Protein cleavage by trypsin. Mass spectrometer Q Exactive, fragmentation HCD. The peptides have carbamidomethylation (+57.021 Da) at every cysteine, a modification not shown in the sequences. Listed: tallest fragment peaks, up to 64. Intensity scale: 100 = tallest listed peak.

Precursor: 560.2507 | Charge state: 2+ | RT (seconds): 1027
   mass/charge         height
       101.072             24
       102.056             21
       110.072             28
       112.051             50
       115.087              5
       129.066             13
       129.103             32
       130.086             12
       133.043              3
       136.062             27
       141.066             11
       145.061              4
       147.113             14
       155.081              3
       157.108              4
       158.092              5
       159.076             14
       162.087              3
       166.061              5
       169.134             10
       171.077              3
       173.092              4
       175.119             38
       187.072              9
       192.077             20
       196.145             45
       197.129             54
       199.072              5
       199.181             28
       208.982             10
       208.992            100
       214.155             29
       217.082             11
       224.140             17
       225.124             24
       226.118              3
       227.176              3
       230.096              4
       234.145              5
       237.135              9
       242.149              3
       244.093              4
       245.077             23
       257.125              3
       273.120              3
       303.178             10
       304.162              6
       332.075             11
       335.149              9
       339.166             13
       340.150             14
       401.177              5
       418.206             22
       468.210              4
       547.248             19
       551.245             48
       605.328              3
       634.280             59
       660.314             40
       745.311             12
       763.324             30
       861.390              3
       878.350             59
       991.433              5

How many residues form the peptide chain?
The peptide has 9 residues.

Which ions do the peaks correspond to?
y5 (634.28) | y7 (878.35) | precursor-H2O++ (551.25) | y1 (175.12) | y6 (763.32) | a2 (214.16) | a1 (101.07) | b2-NH3 (225.12) | y3 (418.21) | imm. E (102.06) | y4 (547.25) | b2-H2O (224.14) | b3-NH3 (340.15) | b3-H2O (339.17) | y6-H2O (745.31) | y2 (304.16) | y1-NH3 (158.09) | y8 (991.43) | y3-NH3 (401.18) | b4-H2O (468.21) | y1-H2O (157.11) | b2 (242.15)

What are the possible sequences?
QLDESENER, 99%